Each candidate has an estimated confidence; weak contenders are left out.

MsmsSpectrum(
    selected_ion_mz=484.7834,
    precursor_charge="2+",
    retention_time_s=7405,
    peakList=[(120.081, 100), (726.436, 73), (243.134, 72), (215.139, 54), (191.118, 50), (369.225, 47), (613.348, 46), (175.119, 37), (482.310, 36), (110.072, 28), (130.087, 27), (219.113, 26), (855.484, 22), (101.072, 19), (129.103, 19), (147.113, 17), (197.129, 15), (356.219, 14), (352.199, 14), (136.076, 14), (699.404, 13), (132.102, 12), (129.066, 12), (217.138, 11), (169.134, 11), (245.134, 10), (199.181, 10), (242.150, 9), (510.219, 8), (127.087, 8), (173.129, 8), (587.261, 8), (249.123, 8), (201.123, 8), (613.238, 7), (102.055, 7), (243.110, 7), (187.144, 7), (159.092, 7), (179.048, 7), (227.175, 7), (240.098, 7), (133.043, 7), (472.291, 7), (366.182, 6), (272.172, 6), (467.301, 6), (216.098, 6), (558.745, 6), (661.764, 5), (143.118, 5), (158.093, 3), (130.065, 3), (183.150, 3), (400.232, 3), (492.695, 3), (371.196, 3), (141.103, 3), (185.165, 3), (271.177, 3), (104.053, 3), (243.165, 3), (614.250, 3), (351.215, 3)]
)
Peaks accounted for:
| m/z | ion |
|---|---|
| 175.119 | y1 |
| 272.172 | y2 |
| 369.225 | y3 |
| 482.310 | y4 |
| 613.348 | y5 |
| 726.436 | y6 |
| 855.484 | y7 |
| 243.134 | b2 |
| 356.219 | b3 |
| 158.093 | y1-17 |
| 351.215 | y3-18 |
| 352.199 | y3-17 |
| 215.139 | a2 |
| 217.138 | internal LM-28 |
| 245.134 | internal LM |
| 102.055 | imm(E) |
| 104.053 | imm(M) |
Putative IDs:
1) IELMLPPR (0.50)
2) IEIMLPPR (0.50)
The sequence fits with Ile and with Leu.
Measured neutral mass: 967.552 Da

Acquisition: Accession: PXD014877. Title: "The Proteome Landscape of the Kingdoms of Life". The sample: organism: Gallus gallus; fraction: high-pH fraction 7. For digestion, trypsin was used. Tandem mass spectra were obtained on Q Exactive by means of HCD fragmentation.